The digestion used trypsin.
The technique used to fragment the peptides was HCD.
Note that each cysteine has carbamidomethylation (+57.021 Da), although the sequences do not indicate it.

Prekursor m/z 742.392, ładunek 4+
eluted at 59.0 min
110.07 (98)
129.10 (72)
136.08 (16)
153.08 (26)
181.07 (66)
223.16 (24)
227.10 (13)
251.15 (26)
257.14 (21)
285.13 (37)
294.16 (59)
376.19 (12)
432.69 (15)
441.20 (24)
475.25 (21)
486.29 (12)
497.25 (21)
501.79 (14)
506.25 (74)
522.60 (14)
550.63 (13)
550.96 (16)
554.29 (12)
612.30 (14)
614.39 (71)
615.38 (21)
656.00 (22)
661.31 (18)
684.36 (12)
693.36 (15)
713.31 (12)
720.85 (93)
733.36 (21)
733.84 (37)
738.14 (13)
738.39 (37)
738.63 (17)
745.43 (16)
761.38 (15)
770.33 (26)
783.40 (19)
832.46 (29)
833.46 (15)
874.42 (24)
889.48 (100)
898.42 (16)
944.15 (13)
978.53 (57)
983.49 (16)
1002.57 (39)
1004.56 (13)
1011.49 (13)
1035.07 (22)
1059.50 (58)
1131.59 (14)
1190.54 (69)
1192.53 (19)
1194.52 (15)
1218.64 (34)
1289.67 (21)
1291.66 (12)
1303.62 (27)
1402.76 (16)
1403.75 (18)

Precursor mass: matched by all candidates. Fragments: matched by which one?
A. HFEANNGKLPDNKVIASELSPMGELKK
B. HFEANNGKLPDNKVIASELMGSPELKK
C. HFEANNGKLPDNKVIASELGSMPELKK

C

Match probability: 99%
Peaks accounted for: 614.39 -> y5 | 745.43 -> y6 | 832.46 -> y7 | 889.48 -> y8 | 1002.57 -> y9 | 501.79 -> y9^2 | 1131.59 -> y10 | 1218.64 -> y11 | 1289.67 -> y12 | 1402.76 -> y13 | 978.53 -> y18^2 | 1035.07 -> y19^2 | 285.13 -> b2 | 713.31 -> b6 | 770.33 -> b7 | 898.42 -> b8 | 1011.49 -> b9 | 506.25 -> b9^2 | 612.30 -> b11^2 | 733.36 -> b13^2 | 693.36 -> b19^3 | 129.10 -> y1-18 | 441.20 -> b8-17^2 | 497.25 -> b9-18^2 | 257.14 -> a2 | 738.14 -> prec-17^4 | 227.10 -> int. PE | 554.29 -> int. PDNKV | 110.07 -> immonium H | 738.39 -> prec-17^4+i | 1403.75 -> y13+i